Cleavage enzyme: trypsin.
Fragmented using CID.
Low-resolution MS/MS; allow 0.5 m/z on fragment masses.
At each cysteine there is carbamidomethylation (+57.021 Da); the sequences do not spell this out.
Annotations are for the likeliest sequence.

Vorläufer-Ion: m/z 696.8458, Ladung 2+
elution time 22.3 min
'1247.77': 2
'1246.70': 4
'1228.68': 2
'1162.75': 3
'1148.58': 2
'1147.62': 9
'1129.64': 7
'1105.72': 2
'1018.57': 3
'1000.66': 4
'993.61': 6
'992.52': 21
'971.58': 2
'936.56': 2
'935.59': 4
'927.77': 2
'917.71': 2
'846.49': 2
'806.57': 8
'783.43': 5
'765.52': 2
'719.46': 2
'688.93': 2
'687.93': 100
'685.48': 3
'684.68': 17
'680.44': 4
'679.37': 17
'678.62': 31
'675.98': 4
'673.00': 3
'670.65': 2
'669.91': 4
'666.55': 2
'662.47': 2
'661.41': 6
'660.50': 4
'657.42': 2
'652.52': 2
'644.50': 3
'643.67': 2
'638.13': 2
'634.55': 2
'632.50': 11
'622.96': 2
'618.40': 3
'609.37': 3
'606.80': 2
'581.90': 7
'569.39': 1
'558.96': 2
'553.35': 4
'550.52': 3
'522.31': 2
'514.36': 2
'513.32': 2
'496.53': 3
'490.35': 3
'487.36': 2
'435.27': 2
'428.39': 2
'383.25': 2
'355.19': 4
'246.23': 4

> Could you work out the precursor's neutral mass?
The m/z less the proton mass (1.00728), all multiplied by 2, is 1391.677 Da.

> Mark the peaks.
246.23	y2 +VK
490.35	y4 +DE
618.40	y5 +K
719.46	y6 +T
806.57	y7 +S
935.59	y8 +E
992.52	y9 +G
553.35	y10 2+ +I
1162.75	y11 +G
581.90	y11 2+
632.50	y12 2+ +T
1018.57	b10
1147.62	b11 +E
569.39	b6-H2O
1000.66	b10-H2O
1129.64	b11-H2O
1228.68	b12-H2O
687.93	precursor-H2O 2+
936.56	y8 iso1
993.61	y9 iso1
1148.58	b11 iso1

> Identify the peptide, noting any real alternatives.
ETGIGESTKDEVK
Confidence: confident
Other contenders: none close